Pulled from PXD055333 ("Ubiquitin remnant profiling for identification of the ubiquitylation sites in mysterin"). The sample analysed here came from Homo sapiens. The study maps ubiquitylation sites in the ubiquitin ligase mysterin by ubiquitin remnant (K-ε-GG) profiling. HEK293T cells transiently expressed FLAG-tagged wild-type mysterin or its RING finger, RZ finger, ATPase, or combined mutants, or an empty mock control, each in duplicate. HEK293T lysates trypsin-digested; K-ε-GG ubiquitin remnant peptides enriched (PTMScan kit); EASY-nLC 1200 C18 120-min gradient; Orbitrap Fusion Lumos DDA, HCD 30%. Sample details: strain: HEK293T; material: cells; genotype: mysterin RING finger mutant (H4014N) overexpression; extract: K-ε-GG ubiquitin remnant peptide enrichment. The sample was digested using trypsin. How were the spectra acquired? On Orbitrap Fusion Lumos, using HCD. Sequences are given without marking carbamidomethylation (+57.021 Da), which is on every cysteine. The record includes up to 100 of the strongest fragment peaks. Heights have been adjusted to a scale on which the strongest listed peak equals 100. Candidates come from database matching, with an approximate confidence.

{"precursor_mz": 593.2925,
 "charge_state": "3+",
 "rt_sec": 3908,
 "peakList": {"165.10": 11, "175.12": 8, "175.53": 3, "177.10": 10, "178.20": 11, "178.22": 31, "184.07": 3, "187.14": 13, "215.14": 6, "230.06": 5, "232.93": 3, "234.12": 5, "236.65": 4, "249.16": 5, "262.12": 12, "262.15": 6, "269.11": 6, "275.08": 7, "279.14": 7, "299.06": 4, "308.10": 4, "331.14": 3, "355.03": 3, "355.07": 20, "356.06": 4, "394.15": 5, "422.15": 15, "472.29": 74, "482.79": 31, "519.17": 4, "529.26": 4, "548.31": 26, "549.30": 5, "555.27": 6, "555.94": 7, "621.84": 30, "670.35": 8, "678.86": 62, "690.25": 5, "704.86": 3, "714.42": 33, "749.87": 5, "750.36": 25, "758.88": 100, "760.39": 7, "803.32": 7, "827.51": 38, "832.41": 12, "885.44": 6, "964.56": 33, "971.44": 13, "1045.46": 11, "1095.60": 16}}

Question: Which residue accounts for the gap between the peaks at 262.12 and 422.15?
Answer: Delta = 160.03; match: cysteine (C) with carbamidomethylation (residue mass 160.03).

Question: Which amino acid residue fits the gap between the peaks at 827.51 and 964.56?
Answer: A residue mass of 137.06, that of histidine (H), matches the observed gap of 137.05.

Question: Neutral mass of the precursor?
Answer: In daltons, 1776.856, from (m/z − 1.00728) × 3.

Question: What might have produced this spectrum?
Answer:
- GGFCNFMHLK(+114.04)PISR | 99%

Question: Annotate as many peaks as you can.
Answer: y1+ at 175.12 | a3+ at 234.12 | y4++ at 236.65 | b3+ at 262.12 | y2+ at 262.15 | MH internal at 269.11 | CN internal at 275.08 | FC internal at 308.10 | a4+ at 394.15 | b4+ at 422.15 | y4+ at 472.29 | y7++ at 482.79 | b5-NH3+ at 519.17 | FMHL internal at 529.26 | y8++ at 548.31 | y12+++ at 555.27 | y9++ at 621.84 | y10-NH3++ at 670.35 | y10++ at 678.86 | y5+ at 714.42 | y11-H2O++ at 749.87 | y6+ at 827.51 | y12++ at 832.41 | y7+ at 964.56 | y8+ at 1095.60